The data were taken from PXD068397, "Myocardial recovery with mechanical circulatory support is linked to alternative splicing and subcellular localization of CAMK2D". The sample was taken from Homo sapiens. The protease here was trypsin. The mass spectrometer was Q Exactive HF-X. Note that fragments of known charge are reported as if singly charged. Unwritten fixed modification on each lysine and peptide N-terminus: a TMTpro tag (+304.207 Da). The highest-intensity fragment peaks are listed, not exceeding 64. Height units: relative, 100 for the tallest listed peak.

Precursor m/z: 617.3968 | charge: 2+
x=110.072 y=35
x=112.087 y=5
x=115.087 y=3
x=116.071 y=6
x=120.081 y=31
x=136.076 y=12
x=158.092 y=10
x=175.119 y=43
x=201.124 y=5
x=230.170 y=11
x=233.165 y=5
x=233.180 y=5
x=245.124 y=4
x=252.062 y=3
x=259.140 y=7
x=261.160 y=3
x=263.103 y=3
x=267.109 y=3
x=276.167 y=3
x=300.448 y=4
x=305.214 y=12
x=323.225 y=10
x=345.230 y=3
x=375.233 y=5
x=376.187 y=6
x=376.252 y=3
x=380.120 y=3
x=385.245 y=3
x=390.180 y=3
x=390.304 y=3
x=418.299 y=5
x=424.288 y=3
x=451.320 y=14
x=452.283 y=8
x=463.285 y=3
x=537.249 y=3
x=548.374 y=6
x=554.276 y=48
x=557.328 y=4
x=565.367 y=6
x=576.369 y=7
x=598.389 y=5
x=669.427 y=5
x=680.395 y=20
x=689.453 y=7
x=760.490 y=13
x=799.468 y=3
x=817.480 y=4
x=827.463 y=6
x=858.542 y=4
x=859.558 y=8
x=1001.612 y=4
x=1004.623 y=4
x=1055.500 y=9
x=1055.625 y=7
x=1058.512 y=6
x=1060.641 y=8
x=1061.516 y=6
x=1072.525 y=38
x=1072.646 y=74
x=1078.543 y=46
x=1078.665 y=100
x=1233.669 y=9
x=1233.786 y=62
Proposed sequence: ASLLAVLSR
Match confidence: probable, 90%
Elemental formula: C49[13C]7H101N13[15N]2O15
Monoisotopic mass: 1232.7777 Da
Precursor mass error: +1.1 ppm
Intensity explained: 24%
Bond coverage: 7 of 8
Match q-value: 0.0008
Species: Homo sapiens
Measured neutral mass: 1232.779 Da
Marked peaks: 112.087 = Imm-R-NH3 | 158.092 = y1-NH3 | 175.119 = y1 | 245.124 = y2-NH3 | 305.214 = cleaved tag | 375.233 = y3 | 376.252 = b1 | 463.285 = b2 | 548.374 = a3 | 576.369 = b3 | 689.453 = b4 | 760.490 = b5 | 858.542 = y8 | 859.558 = b6 | 1233.786 = prec